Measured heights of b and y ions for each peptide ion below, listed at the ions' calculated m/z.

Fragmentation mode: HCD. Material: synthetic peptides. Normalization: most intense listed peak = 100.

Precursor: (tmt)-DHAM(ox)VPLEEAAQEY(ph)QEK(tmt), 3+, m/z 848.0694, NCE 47
241.632 34 b2++
277.150 55 b3++
345.197 38 b1+
350.668 100 b4++
376.276 47 y1+
400.202 34 b5++
448.729 6 b6++
482.256 62 b2+
505.318 23 y2+
553.293 63 b3+
569.792 1 b8++
633.377 12 y3+
700.329 38 b4+
799.397 18 b5+
876.407 7 y4+
1005.449 2 y5+

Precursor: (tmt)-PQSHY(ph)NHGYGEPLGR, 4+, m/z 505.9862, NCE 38
175.119 21 y1+
221.642 29 y4++
232.140 25 y2+
340.190 3 b4++
345.224 27 y3+
391.840 21 b7+++
410.847 27 b8+++
442.277 100 y4+
461.705 6 b5++
465.201 4 b9+++
484.208 13 b10+++
493.246 3 y9++
518.726 8 b6++
527.222 5 b11+++
571.320 5 y5+
587.256 8 b7++
615.766 27 b8++
616.275 20 b14+++
628.341 35 y6+
697.298 5 b9++
725.809 11 b10++
790.330 10 b11++
791.405 7 y7+
848.426 12 y8+
922.402 2 b5+
1036.445 3 b6+

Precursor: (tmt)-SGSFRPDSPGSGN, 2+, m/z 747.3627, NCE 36
133.061 3 y1+
190.082 2 y2+
277.114 2 y3+
317.202 5 b1+
374.224 2 b2+
431.188 15 y5+
461.256 4 b3+
488.756 100 b7++
532.272 11 b8++
608.324 3 b4+
609.309 3 b10++
652.825 3 b11++
681.336 6 b12++
764.425 2 b5+
976.505 4 b7+
1177.523 1 y12+

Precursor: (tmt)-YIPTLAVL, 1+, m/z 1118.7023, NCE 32
231.170 2 y2+
506.318 100 b2+
603.370 5 b3+
613.392 7 y6+
704.418 28 b4+
817.502 37 b5+
888.539 54 b6+
987.608 27 b7+

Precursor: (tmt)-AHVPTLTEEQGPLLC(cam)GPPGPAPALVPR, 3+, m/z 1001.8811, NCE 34
272.172 52 y2+
301.207 7 b1+
368.221 8 b5++
371.240 13 y3+
438.266 22 b2+
536.319 71 y11++
537.335 100 b3+
539.808 24 b8++
604.330 24 b9++
652.414 28 y6+
668.359 34 b10++
696.870 54 b11++
745.396 24 b12++
801.938 24 b13++
820.504 20 y8+
848.519 16 b6+
877.525 16 y9+
974.578 34 y10+
1071.631 47 y11+
1078.609 13 b8+
1128.652 84 y12+
1207.652 17 b9+
1288.683 65 y13+
1335.711 20 b10+
1392.732 24 b11+
1401.767 17 y14+

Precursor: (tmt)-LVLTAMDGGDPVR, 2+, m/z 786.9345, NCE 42
175.119 37 y1+
274.187 1 y2+
343.254 39 b1+
371.240 100 y3+
442.323 28 b2+
555.407 13 b3+
600.310 20 y6+
656.454 8 b4+
715.337 1 y7+
727.492 7 b5+
846.377 1 y8+
858.532 1 b6+
917.415 1 y9+
973.559 3 b7+
1018.462 1 y10+
1131.546 1 y11+
1202.629 3 b10+
1230.615 1 y12+

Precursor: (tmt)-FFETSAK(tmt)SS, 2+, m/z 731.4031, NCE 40
106.050 2 y1+
377.239 100 b1+
524.307 45 b2+
550.340 32 y3+
621.377 34 y4+
635.366 14 b7++
653.350 61 b3+
678.882 7 b8++
708.409 30 y5+
754.397 27 b4+
809.457 32 y6+
841.429 29 b5+
912.466 18 b6+
938.499 13 y7+
1085.568 25 y8+

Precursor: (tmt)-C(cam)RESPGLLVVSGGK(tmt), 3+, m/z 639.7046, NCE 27
433.297 10 y2+
490.319 30 y3+
515.271 15 b7++
571.813 55 b8++
577.351 70 y4+
621.347 100 b9++
670.882 60 b10++
676.419 40 y5+
714.398 25 b11++
775.488 10 y6+

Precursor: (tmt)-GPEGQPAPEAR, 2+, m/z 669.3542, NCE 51
175.119 92 y1+
246.156 100 y2+
287.192 60 b1+
384.244 8 b2+
472.251 21 y4+
513.287 62 b3+
526.262 9 y10++
543.289 3 y5+
570.308 52 b4+
640.341 23 y6+
698.367 73 b5+
795.420 5 b6+
825.421 18 y8+
866.457 6 b7+
1051.517 4 y10+

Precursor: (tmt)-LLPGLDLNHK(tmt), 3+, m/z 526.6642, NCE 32
257.171 100 y2++
314.192 50 y3++
343.254 22 b1+
370.734 45 y4++
376.276 83 y1+
428.248 16 y5++
456.338 77 b2+
484.790 3 y6++
513.335 64 y2+
561.827 25 y8++
601.858 8 b9++
618.369 7 y9++
627.378 33 y3+
723.497 11 b5+
740.462 4 y4+
838.524 66 b6+
855.489 4 y5+
951.608 11 b7+
1065.651 17 b8+
1122.647 2 y8+